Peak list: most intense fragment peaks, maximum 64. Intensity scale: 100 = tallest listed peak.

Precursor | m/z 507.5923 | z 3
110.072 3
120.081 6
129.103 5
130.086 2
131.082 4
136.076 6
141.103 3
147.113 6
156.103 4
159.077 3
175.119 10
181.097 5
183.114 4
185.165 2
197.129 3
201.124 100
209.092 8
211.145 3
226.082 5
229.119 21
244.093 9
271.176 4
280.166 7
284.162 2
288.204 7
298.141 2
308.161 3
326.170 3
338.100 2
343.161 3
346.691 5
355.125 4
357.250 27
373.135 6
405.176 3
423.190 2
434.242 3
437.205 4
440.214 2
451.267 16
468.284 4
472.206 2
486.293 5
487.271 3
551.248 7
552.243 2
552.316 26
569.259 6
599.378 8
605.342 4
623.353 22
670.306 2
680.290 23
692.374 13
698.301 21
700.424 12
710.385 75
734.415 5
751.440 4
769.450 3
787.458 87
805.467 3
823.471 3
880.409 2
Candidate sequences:
1. EPVQ(+0.98)NEISATYIR	0.80
2. EPVQN(+0.98)EISATYIR	0.15
These differ only in where the modification sits.
From protein: Nicotinamide/nicotinic acid mononucleotide adenylyltransferase 3 (NMNAT3, Q96T66) | Position in protein: 194-206 | Observed mass: 1519.755 Da
Fragment ions (top candidate): 201.124 [internal IS], 710.385 [y6], 552.316 [y4], 680.290 [b6-H2O], 623.353 [y5], 229.119 [internal VQ(+0.98)], 698.301 [b6], 451.267 [y3], 692.374 [y6-H2O], 175.119 [y1], 244.093 [internal Q(+0.98)N], 209.092 [b2-H2O], 288.204 [y2], 551.248 [b5-H2O], 569.259 [b5], 136.076 [immonium Y], 373.135 [internal Q(+0.98)NE], 346.691 [y6-H2O++], 183.114 [internal IS-H2O], 437.205 [b4-H2O], 131.082 [internal SA-CO], 605.342 [y5-H2O], 355.125 [internal Q(+0.98)NE-H2O], 271.176 [y2-NH3], 343.161 [internal VQ(+0.98)N], 308.161 [b3-H2O], 159.077 [internal SA], 823.471 [y7], 805.467 [y7-H2O], 197.129 [internal PV], 326.170 [b3], 434.242 [y3-NH3], 423.190 [internal SATY], 440.214 [internal PVQ(+0.98)N], 880.409 [b8-H2O], 670.306 [a6], 472.206 [internal VQ(+0.98)NE]

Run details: Material from Homo sapiens was analysed. Protease for the digest: trypsin. The fragments were produced by HCD.